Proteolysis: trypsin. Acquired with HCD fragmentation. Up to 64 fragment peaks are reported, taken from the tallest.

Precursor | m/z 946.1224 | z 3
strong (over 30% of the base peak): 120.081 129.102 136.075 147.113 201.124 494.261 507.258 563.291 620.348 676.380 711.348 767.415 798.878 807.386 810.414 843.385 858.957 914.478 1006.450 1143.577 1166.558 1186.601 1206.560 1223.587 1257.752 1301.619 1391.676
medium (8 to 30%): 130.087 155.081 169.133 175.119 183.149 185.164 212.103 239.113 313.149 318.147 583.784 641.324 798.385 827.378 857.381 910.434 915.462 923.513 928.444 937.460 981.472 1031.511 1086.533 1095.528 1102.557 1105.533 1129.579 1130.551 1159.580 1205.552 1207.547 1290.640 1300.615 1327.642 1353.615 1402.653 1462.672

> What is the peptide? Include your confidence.
1) HTGPGILSM(+15.99)ANAGPNTN(+0.98)GSQFFLC(+57.02)TVK | 0.95

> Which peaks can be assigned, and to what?
y1-H2O at 129.102, y1 at 147.113, y11 at 1301.619, y4 at 507.258, y7 at 914.478, b12 at 1166.558, b13 at 1223.587, F immonium at 120.081, y10 at 1186.601, b13-NH3 at 1206.560, b7 at 676.380, y14^2 at 807.386, y14-NH3^2 at 798.878, y5 at 620.348, b6 at 563.291, int(LS) at 201.124, y6 at 767.415, y9 at 1129.579, b11 at 1095.528, int(PN) at 212.103, y14-H2O^2 at 798.385, y25-H2O^2 at 1290.640, b13-CH4SO at 1159.580, b2 at 239.113, b12^2 at 583.784, y1-NH3 at 130.087, y12 at 1402.653, int(PNT) at 313.149, b10 at 981.472, b12-CH4SO at 1102.557, int(GP) at 155.081, b9 at 910.434, y15-NH3^2 at 827.378, y17^2 at 928.444, b13-H2O at 1205.552

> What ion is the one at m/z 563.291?
m/z 563.291 is identified as b6, representing the first 6 residues (HTGPGI), charge 1+.

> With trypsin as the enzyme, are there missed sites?
It has none.

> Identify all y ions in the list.
y1, y4, y5, y6, y7, y9, y10, y11, y12, y14 and y17.